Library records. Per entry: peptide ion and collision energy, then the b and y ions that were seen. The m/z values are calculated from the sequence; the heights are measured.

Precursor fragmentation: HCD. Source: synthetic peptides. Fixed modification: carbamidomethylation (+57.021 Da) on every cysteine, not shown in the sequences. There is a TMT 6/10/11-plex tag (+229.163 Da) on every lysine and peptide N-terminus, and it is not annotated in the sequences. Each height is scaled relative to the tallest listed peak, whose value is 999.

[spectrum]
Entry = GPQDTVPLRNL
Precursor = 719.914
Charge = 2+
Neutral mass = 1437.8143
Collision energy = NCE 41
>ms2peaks
132.10;20 y1
246.14;50 y2
287.19;470 b1
384.24;30 b2
402.25;90 y3
464.27;100 y8++
512.30;170 b3
515.33;20 y4
597.35;160 b9++
612.38;320 y5
627.33;999 b4
654.37;50 b10++
711.45;90 y6
728.38;569 b5
812.50;579 y7
827.45;430 b6
924.50;20 b7
927.53;60 y8
1037.58;40 b8
1055.58;40 y9
1152.64;90 y10

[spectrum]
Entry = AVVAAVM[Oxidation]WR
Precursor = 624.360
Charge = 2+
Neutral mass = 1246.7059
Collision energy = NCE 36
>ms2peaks
175.12;879 y1
301.21;390 b1
361.20;160 y2
400.28;350 b2
499.34;310 b3
570.38;440 b4
641.42;999 b5
740.49;669 b6
749.38;110 y6
848.44;90 y7
887.52;130 b7
947.51;100 y8

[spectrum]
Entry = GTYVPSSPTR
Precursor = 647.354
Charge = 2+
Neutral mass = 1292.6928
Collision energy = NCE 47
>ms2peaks
175.12;500 y1
276.17;20 y2
287.19;170 b1
373.22;150 y3
388.24;480 b2
460.25;60 y4
547.28;40 y5
551.30;999 b3
644.34;260 y6
650.37;619 b4
743.40;60 y7
747.42;20 b5
834.46;60 b6
906.47;50 y8
921.49;20 b7
1007.52;20 y9

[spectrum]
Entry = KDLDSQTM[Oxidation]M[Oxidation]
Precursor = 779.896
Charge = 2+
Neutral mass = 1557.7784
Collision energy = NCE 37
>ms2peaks
166.05;180 y1
313.09;160 y2
414.14;60 y3
465.79;999 b4++
509.30;240 b5++
573.33;639 b6++
587.43;120 b1
623.86;539 b7++
697.37;130 b8++
702.46;250 b2
815.54;50 b3
930.57;480 b4
1017.60;190 b5
1145.66;270 b6
1246.70;90 b7

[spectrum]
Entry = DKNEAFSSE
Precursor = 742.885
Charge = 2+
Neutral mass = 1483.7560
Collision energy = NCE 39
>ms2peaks
148.06;130 y1
235.09;140 y2
322.12;10 y3
345.20;240 b1
473.27;999 b4++
508.79;639 b5++
582.33;280 b6++
625.84;120 b7++
669.36;40 b8++
702.46;10 b2
816.50;40 b3
945.54;70 b4
1016.58;50 b5
1140.57;30 y8
1163.65;20 b6

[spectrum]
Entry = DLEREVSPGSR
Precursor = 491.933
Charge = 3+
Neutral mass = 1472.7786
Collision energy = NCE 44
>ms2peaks
175.12;819 y1
208.62;230 y4++
252.13;20 y5++
262.15;80 y2
319.17;200 y3
345.20;999 b1
372.22;330 b4++
416.23;849 y4
436.74;270 b5++
444.24;200 y8++
458.28;609 b2
503.26;579 y5
508.76;40 y9++
529.79;260 b7++
565.30;370 y10++
578.31;30 b8++
587.32;460 b3
602.33;320 y6
606.82;130 b9++
650.34;70 b10++
731.37;240 y7
872.47;20 b5
1058.57;10 b7

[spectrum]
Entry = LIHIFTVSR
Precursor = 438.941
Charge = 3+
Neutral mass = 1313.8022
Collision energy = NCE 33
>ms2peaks
175.12;100 y1
262.15;40 y2
297.20;549 b3++
343.25;290 b1
353.74;60 b4++
361.22;90 y3
427.28;10 b5++
430.24;20 y7++
456.34;999 b2
462.27;440 y4
593.40;589 b3
609.34;839 y5
706.48;20 b4
722.42;190 y6

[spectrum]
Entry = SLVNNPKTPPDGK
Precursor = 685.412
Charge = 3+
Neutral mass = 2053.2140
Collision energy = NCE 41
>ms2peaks
317.20;410 b1
323.19;80 y4++
371.72;110 y5++
376.28;120 y1
430.29;500 b2
433.30;999 y2
529.35;360 b3
548.32;230 y3
600.87;20 y7++
606.38;370 b7++
643.40;460 b4
645.38;440 y4
649.40;160 y8++
656.90;130 b8++
706.42;30 y9++
742.43;999 y5
757.44;430 b5
763.44;30 y10++
811.47;50 b11++
812.97;20 y11++
843.48;150 y6
854.49;60 b6
869.52;20 y12++
1211.75;30 b7
1297.79;20 y8
1312.80;10 b8

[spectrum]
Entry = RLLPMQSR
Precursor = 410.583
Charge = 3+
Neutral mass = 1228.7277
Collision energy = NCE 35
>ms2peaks
175.12;529 y1
193.64;539 b1++
250.18;130 b2++
262.15;120 y2
306.72;270 b3++
309.66;230 y5++
355.25;210 b4++
386.27;100 b1
390.21;300 y3
420.77;190 b5++
484.80;130 b6++
499.36;40 b2
521.25;460 y4
528.32;100 b7++
612.44;70 b3
618.30;999 y5
731.39;110 y6
840.53;70 b5
844.47;100 y7

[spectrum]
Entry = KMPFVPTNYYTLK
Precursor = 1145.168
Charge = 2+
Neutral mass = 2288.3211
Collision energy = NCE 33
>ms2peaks
376.28;609 y1
489.36;270 y2
587.43;999 b1
590.41;350 y3
687.40;80 b8++
718.47;829 b2
753.47;180 y4
768.94;170 b9++
850.47;90 b10++
900.99;80 b11++
916.53;90 y5
962.59;350 b4
1030.58;70 y6
1061.66;759 b5
1131.62;30 y7
1228.68;799 y8
1327.75;90 y9
1373.80;50 b8
1536.86;50 b9
1571.87;270 y11
1702.91;90 y12

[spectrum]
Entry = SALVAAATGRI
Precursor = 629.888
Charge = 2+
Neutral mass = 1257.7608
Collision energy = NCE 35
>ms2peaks
317.20;749 b1
388.24;874 b2
501.32;999 b3
517.31;125 y5
564.34;999 b10++
588.35;250 y6
600.39;999 b4
659.38;624 y7
671.43;999 b5
742.47;749 b6
758.45;500 y8
813.50;500 b7
871.54;250 y9
942.57;250 y10

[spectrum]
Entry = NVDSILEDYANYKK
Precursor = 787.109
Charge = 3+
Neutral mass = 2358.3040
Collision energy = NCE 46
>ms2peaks
344.21;719 b1
376.28;430 y1
443.28;220 b2
448.80;20 y3++
505.82;20 y4++
558.31;999 b3
622.87;30 y6++
645.34;729 b4
733.53;90 y2
758.42;350 b5
801.45;10 y9++
871.51;120 b6
896.60;50 y3
1000.55;50 b7
1010.64;30 y4
1081.68;20 y5
1115.58;150 b8
1278.64;10 b9